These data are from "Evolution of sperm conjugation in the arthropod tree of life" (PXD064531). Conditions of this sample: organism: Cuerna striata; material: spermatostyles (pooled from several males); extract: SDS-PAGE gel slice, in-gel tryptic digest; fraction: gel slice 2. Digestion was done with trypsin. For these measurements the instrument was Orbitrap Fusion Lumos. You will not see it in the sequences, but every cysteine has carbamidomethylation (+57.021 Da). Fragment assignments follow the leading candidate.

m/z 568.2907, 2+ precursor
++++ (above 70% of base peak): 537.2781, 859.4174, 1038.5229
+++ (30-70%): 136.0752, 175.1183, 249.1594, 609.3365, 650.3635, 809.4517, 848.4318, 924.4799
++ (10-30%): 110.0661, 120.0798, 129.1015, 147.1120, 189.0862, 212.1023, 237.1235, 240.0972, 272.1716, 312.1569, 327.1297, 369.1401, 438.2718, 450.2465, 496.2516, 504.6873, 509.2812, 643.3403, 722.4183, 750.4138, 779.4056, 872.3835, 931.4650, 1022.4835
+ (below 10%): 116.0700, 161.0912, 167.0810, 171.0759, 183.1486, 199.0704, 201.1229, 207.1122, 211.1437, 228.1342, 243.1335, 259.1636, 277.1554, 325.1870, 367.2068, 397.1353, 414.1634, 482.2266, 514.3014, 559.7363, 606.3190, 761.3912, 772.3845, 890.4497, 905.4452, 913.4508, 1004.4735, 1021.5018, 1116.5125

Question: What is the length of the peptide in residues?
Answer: 10 amino acid residues.

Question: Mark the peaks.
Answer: y(9) (1038.5229), Imm-Y (136.0752), y(5) (609.3365), y(8) (924.4799), y(7) (809.4517), y(1) (175.1183), y(4) (496.2516), y(6) (722.4183), b(2) (212.1023), b(3) (327.1297), b(4) (414.1634), y(9)-NH3 (1021.5018), b(4)-NH3 (397.1353)

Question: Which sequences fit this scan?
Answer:
1) PNDSIISAYR | 0.99